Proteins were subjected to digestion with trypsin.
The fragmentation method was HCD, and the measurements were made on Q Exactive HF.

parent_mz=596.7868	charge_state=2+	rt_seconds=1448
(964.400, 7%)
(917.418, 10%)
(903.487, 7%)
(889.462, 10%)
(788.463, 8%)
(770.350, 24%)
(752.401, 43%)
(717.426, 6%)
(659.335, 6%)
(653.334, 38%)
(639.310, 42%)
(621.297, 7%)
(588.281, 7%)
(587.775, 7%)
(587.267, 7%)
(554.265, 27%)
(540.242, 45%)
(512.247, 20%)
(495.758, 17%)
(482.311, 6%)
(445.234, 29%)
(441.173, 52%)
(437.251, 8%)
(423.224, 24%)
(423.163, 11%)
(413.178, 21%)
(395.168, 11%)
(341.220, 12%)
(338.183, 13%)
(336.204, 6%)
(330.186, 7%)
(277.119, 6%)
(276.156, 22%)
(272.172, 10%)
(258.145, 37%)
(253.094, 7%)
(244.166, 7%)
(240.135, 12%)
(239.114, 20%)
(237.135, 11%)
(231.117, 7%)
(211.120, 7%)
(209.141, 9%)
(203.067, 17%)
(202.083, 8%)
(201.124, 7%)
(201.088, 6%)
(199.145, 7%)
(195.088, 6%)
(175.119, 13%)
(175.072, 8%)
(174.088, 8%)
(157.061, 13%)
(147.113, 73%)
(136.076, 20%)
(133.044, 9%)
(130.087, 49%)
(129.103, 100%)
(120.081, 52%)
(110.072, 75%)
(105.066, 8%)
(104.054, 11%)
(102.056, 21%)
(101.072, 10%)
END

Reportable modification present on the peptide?
The answer is no.

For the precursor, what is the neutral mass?
A neutral mass of 1191.559 Da follows from (m/z − 1.00728) × 2.

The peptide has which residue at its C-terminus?
Lysine (K).

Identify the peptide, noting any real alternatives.
1. SDTHVVMFEK | 0.99

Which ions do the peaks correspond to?
102.056 E immonium, 104.054 M immonium, 110.072 H immonium, 120.081 F immonium, 129.103 y1-H2O, 130.087 y1-NH3, 147.113 y1, 175.072 a2, 199.145 VV internal, 203.067 b2, 209.141 HV-CO internal, 211.120 TH-CO internal, 231.117 VM internal, 237.135 HV internal, 239.114 TH internal, 258.145 y2-H2O, 276.156 y2, 277.119 FE internal, 330.186 VVM internal, 336.204 HVV internal, 338.183 THV internal, 413.178 a4, 423.163 b4-H2O, 423.224 y3, 437.251 THVV internal, 441.173 b4, 445.234 y7²⁺, 495.758 y8²⁺, 512.247 a5, 540.242 b5, 554.265 y4, 621.297 b6-H2O, 639.310 b6, 653.334 y5, 752.401 y6, 770.350 b7, 889.462 y7, 917.418 b8

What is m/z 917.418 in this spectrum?
The identity of the m/z 917.418 peak is b8: the first 8 residues (SDTHVVMF), charge 1+.